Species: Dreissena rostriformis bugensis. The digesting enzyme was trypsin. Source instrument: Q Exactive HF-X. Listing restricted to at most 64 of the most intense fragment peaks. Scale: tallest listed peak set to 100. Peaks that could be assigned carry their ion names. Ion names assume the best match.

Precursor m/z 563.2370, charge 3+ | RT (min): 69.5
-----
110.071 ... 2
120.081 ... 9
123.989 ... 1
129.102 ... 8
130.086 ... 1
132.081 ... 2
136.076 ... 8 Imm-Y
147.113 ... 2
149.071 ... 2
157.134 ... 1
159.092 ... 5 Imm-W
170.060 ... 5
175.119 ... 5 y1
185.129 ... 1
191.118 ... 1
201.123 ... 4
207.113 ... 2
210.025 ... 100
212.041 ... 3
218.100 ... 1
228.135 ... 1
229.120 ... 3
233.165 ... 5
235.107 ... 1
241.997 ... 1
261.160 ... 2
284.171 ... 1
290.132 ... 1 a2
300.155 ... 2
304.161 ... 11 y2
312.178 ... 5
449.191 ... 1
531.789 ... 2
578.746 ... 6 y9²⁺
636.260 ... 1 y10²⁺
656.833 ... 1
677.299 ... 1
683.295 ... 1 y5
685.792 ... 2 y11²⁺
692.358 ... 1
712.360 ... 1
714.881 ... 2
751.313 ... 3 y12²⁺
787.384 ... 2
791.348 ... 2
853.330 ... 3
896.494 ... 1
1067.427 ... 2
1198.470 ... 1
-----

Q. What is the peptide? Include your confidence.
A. WMVDSRDDYTDER
Estimated confidence: 99%
Runners-up: none

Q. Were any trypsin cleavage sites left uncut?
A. 1 in total, after R6.

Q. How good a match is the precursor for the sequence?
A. A theoretical m/z of 563.2387 puts the error at -3.1 ppm.

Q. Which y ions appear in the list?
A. y1, y2, y5, y9, y10, y11 and y12.

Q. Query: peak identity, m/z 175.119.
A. m/z 175.119 corresponds to y1, i.e. the last residue (R), charge 1+.